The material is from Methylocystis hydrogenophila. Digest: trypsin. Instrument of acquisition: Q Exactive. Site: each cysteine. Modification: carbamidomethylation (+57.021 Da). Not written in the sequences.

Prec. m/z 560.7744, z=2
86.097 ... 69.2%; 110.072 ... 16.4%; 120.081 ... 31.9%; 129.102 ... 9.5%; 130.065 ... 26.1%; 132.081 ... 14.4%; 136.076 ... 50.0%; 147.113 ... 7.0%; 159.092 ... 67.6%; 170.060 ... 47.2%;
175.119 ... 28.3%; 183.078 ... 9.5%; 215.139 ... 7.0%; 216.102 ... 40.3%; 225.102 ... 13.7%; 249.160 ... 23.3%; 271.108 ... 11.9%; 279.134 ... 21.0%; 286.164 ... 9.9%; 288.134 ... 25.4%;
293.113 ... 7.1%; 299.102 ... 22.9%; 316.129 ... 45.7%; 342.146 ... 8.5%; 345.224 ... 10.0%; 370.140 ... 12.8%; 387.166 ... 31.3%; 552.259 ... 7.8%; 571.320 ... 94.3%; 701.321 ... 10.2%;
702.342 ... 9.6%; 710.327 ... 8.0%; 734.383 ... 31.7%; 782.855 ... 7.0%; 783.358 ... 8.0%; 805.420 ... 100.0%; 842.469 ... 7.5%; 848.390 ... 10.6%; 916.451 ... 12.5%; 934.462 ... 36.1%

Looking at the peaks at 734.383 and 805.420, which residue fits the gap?
The gap equals 71.037 and corresponds to alanine (A), which has a residue mass of 71.037.

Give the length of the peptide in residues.
Residue count: 9.

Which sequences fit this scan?
WEAYPEVAR
Assignment confidence: 0.99

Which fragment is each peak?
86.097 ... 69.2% [none]; 110.072 ... 16.4% [none]; 120.081 ... 31.9% [none]; 129.102 ... 9.5% [none]; 130.065 ... 26.1% [none]; 132.081 ... 14.4% [none]; 136.076 ... 50.0% [Imm-Y]; 147.113 ... 7.0% [none]; 159.092 ... 67.6% [Imm-W]; 170.060 ... 47.2% [none];
175.119 ... 28.3% [y1]; 183.078 ... 9.5% [none]; 215.139 ... 7.0% [none]; 216.102 ... 40.3% [none]; 225.102 ... 13.7% [none]; 249.160 ... 23.3% [none]; 271.108 ... 11.9% [none]; 279.134 ... 21.0% [none]; 286.164 ... 9.9% [y5^2]; 288.134 ... 25.4% [a2];
293.113 ... 7.1% [none]; 299.102 ... 22.9% [none]; 316.129 ... 45.7% [b2]; 342.146 ... 8.5% [none]; 345.224 ... 10.0% [y3]; 370.140 ... 12.8% [none]; 387.166 ... 31.3% [b3]; 552.259 ... 7.8% [parent-NH3^2]; 571.320 ... 94.3% [y5]; 701.321 ... 10.2% [none];
702.342 ... 9.6% [none]; 710.327 ... 8.0% [none]; 734.383 ... 31.7% [y6]; 782.855 ... 7.0% [none]; 783.358 ... 8.0% [none]; 805.420 ... 100.0% [y7]; 842.469 ... 7.5% [none]; 848.390 ... 10.6% [none]; 916.451 ... 12.5% [y8-H2O]; 934.462 ... 36.1% [y8]

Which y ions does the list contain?
y1, y3, y5, y6, y7 and y8.

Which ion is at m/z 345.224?
At m/z 345.224 the ion is y3, which denotes the last 3 residues (VAR), charge 1+.